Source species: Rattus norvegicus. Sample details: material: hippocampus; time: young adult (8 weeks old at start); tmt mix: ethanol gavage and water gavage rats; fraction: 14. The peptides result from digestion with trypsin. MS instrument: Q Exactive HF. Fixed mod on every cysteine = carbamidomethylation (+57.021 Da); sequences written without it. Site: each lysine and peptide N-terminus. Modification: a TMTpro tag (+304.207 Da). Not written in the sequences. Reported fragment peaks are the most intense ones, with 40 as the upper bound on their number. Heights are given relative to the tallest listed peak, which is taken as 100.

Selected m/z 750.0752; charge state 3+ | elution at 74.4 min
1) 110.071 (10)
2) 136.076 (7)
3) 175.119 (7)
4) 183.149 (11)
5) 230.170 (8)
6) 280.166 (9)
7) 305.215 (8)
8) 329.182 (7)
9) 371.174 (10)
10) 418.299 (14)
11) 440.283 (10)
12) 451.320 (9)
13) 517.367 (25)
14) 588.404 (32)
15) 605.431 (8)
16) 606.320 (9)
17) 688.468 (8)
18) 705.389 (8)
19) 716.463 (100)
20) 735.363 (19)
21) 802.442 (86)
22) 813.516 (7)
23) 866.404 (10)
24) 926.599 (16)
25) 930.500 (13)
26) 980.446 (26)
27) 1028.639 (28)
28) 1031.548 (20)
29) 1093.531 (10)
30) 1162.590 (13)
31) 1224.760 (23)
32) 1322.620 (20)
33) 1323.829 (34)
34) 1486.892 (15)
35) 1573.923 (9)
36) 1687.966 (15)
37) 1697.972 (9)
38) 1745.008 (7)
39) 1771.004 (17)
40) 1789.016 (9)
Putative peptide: LVAQPLCMTQPTASGTLR
Confidence: 99%
Chemical formula: C90[13C]7H167N25[15N]2O29S2 | Precursor mass error: -0.1 ppm | Explained intensity: 55% | Bonds covered: 12 of 17 | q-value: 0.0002 | Source protein: Rhotekin (Rtkn, Q6V7V2) | Residues: 287-304 | Neutral mass: 2247.204 Da
Fragment annotation: [(175.119, "y1+"), (305.215, "cleaved tag"), (371.174, "internal-PLC"), (418.299, "b1+"), (517.367, "b2+"), (588.404, "b3+"), (688.468, "a4+"), (705.389, "y7+"), (716.463, "b4+"), (802.442, "y8+"), (813.516, "b5+"), (926.599, "b6+"), (930.500, "y9+"), (1031.548, "y10+"), (1162.590, "y11+"), (1322.620, "y12+")]